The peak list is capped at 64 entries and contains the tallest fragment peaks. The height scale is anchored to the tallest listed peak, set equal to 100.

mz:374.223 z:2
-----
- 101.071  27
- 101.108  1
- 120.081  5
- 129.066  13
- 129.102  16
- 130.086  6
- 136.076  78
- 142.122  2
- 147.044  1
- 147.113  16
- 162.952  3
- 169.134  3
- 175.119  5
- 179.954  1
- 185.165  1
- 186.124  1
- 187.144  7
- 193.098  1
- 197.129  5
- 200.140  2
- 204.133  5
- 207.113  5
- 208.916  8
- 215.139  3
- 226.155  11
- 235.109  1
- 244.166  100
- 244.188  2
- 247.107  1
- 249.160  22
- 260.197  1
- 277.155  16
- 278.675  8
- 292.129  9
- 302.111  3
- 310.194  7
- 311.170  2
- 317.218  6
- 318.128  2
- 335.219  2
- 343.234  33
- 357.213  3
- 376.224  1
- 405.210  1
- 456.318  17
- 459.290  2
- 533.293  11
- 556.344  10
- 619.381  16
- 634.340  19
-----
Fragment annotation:
147.113,y1 +K
244.166,y2 +P
343.234,y3 +V
456.318,y4 +I
619.381,y5 +Y
310.194,y5^2
129.066,b2 +GA
292.129,b3 +Y
405.210,b4 +I
129.102,y1-H2O
130.086,y1-NH3
226.155,y2-H2O
101.071,a2
169.134,internal VP-CO
197.129,internal VP
207.113,internal AY-CO
235.109,internal AY
249.160,internal YI-CO
277.155,internal YI
376.224,internal YIV
101.108,imm. K
136.076,imm. Y
Top candidate: GAYIVPK (0.99)
PTMs: none
Elemental formula: C36H58N8O9
Calculated monoisotopic mass: 746.4327 Da
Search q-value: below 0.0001
Residues the ladder does not order: G1-A2

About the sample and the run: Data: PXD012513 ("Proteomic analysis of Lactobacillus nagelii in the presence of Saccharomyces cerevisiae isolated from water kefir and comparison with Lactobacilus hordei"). Recorded for this sample: organism: Liquorilactobacillus hordei; strain: TMW 1.1822; material: whole culture cells; treatment: none (single culture); time: 10 hour; medium: water kefir medium. enzyme=trypsin. Fragmentation was carried out by HCD, with Q Exactive HF as the instrument.